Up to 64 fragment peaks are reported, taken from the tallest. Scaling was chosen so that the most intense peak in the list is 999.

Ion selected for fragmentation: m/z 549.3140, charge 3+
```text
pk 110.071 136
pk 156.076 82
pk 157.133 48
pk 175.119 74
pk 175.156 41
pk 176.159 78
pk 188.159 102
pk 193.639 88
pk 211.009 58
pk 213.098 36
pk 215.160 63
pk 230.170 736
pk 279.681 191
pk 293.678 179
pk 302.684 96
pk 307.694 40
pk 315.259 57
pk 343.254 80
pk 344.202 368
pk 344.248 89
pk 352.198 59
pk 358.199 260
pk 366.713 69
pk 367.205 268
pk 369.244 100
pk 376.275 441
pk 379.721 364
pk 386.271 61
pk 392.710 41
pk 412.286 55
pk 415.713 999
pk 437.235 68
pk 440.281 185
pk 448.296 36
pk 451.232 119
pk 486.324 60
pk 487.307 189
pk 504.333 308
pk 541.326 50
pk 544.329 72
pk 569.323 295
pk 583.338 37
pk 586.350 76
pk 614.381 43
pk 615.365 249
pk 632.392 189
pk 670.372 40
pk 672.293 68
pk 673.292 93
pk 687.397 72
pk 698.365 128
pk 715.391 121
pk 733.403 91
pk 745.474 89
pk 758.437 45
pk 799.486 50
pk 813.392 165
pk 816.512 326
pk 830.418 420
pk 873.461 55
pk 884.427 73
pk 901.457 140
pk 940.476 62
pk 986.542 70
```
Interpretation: (+229.16)-RAEEN(+0.98)ALQQK(+229.16) [0.99]
PTMs: a TMT 6/10/11-plex tag on the N-terminus, deamidation on N5 and a TMT 6/10/11-plex tag on K10
Molecular formula: C64[13C]8H122N18[15N]2O23
Mass error: +0.1 ppm
Matched intensity: 65%
Backbone bonds with an ion: 8 of 9
Protein match: Desmoplakin (DSP, P15924)
Precursor neutral mass: 1644.920 Da
Stretches of unproven order: A2-E3
Assigned peaks: 376.275 y1, 504.333 y2, 632.392 y3, 745.474 y4, 816.512 y5, 386.271 b1, 193.639 b1++, 586.350 b3, 293.678 b3++, 715.391 b4, 358.199 b4++, 830.418 b5, 415.713 b5++, 901.457 b6, 451.232 b6++, 486.324 y2-H2O, 487.307 y2-NH3, 614.381 y3-H2O, 615.365 y3-NH3, 799.486 y5-NH3, 440.281 b2-NH3, 569.323 b3-NH3, 698.365 b4-NH3, 813.392 b5-NH3, 884.427 b6-NH3, 687.397 a4, 873.461 a6, 230.170 cleaved tag

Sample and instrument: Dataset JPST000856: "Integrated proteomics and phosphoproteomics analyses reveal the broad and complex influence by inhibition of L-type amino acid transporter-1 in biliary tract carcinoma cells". The sample originates from Homo sapiens. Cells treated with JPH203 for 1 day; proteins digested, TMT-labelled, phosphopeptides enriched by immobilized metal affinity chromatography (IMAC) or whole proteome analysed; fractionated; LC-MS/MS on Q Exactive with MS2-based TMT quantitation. Sample conditions: strain: KKU-213; material: biliary tract cancer cells; extract: whole proteome. The protease used was trypsin. Instrument | Q Exactive.